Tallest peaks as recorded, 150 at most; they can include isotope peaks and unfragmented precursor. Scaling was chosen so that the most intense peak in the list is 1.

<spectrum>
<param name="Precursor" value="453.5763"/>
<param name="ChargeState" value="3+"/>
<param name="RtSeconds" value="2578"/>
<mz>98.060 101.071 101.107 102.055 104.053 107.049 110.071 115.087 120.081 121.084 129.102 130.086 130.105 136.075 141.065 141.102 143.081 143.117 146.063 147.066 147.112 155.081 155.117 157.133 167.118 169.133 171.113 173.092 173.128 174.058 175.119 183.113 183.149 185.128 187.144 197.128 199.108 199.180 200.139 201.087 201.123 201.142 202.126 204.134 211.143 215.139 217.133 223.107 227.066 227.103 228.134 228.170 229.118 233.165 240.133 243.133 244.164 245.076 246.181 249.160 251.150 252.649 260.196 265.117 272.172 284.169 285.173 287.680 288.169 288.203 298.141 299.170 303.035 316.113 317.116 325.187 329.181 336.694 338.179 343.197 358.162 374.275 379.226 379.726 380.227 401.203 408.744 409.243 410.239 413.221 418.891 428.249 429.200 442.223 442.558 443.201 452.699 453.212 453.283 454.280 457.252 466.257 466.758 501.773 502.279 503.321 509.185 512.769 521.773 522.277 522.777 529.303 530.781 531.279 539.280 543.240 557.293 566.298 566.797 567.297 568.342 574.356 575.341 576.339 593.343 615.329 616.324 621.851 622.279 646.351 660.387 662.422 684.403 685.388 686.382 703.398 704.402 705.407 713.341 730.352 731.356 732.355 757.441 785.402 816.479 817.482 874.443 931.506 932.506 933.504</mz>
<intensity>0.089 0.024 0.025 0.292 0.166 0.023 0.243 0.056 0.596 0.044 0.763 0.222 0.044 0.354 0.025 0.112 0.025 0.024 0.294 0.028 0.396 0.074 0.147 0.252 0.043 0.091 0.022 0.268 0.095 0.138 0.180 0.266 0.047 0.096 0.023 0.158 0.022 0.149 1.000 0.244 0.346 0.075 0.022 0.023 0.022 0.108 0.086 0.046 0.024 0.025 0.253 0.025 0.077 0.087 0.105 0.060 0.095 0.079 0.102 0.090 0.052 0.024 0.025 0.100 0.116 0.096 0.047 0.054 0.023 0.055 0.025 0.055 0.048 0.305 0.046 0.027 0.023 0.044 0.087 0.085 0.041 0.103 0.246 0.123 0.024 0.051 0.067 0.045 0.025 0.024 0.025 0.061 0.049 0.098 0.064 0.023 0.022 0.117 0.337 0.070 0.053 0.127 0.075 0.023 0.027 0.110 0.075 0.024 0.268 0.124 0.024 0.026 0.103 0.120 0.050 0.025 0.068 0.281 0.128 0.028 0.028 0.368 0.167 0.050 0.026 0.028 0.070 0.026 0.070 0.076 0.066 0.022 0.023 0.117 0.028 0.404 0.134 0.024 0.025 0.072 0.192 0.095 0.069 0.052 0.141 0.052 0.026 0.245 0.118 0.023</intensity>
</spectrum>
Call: NLAEDIEAEKVK (confidence 0.99)
Modified residues: none
Elemental formula: C58H99N15O22
Matched intensity: 44%
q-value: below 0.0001
Observed mass: 1357.707 Da
Assignments: immonium K 101.107, immonium E 102.055, y1-H2O 129.102, y1-NH3 130.086, y1-H2O iso1 130.105, y1 147.112, a2 200.139, a2 iso1 201.142, b2 228.134, y2-H2O 228.170, y2 246.181, y5(2+) 287.680, b3 299.170, int(AED) 316.113, int(AED) iso1 317.116, int(AEK) 329.181, y6-H2O(2+) 343.197, int(EDI) 358.162, y3 374.275, y7(2+) 408.744, y7(2+) iso1 409.243, int(AEKV) 428.249, int(LAED) 429.200, y8-H2O(2+) 457.252, y8(2+) 466.257, y8(2+) iso1 466.758, y4 503.321, y9-H2O(2+) 521.773, y9-H2O(2+) iso1 522.277, y9-H2O(2+) iso2 522.777, y9(2+) 530.781, y9(2+) iso1 531.279, b5 543.240, y10-H2O(2+) 557.293, y10(2+) 566.298, y10(2+) iso1 566.797, y10(2+) iso2 567.297, y5 574.356, y6-H2O 685.388, y6 703.398, y6 iso1 704.402, y6 iso2 705.407, y7 816.479, y7 iso1 817.482, y8 931.506, y8 iso1 932.506, y8 iso2 933.504

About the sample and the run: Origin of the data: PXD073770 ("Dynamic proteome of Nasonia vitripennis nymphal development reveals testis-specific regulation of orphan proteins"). The sample was taken from Nasonia vitripennis. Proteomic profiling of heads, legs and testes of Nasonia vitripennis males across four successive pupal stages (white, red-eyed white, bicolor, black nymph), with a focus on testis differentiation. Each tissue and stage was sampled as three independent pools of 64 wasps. Cleavage enzyme: trypsin. Measured on Q Exactive HF.